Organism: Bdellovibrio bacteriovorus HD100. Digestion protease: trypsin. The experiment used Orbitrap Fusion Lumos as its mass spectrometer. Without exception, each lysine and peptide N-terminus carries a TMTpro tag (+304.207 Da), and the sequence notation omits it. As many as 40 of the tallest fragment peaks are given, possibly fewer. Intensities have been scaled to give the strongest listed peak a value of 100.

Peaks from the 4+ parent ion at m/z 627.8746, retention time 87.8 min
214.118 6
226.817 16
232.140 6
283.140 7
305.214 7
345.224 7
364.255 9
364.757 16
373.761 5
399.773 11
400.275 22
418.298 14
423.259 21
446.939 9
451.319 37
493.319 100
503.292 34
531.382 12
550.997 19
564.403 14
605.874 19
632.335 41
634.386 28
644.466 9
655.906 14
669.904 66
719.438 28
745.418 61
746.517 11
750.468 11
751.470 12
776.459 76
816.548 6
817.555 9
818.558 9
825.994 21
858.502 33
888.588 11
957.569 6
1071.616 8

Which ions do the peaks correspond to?
232.140,y2
345.224,y3
503.292,y5
632.335,y6
745.418,y7
858.502,y8
957.569,y9
1071.616,y10
493.319,b3(2+)
605.874,b5(2+)
634.386,b6(2+)
669.904,b7(2+)
719.438,b8(2+)
776.459,b9(2+)
825.994,b10(2+)
214.118,int VN
283.140,int PQG
305.214,intact tag

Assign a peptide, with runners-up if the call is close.
TFKPQGAVNVILESALGR (prob. 99%)

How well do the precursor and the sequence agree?
Calc. m/z 627.8753, error -1.1 ppm.

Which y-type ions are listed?
y2, y3, y5, y6, y7, y8, y9 and y10.